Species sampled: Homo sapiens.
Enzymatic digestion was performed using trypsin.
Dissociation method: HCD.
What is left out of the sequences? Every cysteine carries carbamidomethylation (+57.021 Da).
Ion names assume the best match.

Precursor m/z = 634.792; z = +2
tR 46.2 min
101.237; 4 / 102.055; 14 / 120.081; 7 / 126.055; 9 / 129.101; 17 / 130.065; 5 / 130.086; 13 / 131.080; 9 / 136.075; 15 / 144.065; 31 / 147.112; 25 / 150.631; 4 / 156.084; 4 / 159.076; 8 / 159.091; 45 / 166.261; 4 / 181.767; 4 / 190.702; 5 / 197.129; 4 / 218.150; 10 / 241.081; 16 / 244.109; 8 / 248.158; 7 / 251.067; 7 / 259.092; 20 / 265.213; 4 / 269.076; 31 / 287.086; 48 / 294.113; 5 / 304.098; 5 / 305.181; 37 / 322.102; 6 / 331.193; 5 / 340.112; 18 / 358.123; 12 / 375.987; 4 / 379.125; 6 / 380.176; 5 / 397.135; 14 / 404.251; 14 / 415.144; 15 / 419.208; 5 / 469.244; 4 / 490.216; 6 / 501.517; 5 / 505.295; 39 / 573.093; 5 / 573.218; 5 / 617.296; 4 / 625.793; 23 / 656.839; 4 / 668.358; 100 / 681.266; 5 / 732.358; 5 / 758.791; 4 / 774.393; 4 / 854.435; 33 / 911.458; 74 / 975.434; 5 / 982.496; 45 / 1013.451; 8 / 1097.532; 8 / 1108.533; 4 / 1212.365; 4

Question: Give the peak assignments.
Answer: 147.112: y1 +K, 218.150: y2 +A, 305.181: y3 +S, 404.251: y4 +V, 505.295: y5 +T, 668.358: y6 +Y, 854.435: y7 +W, 911.458: y8 +G, 982.496: y9 +A, 1097.532: y10 +D, 287.086: b2 +[Acetyl]-ED, 358.123: b3 +A, 415.144: b4 +G, 129.101: y1-H2O, 130.086: y1-NH3, 419.208: y7-NH3++, 269.076: b2-H2O, 340.112: b3-H2O, 397.135: b4-H2O, 144.065: a1, 259.092: a2, 625.793: parent-H2O++, 131.080: int. SA-CO, 159.076: int. SA, 244.109: int. GW, 102.055: imm. E, 136.075: imm. Y, 159.091: imm. W

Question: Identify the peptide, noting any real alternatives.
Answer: [Acetyl]-EDAGWYTVSAK
Est. probability: 0.99

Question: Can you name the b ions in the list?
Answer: b2, b3 and b4.

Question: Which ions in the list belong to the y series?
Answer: y1, y2, y3, y4, y5, y6, y7, y8, y9 and y10.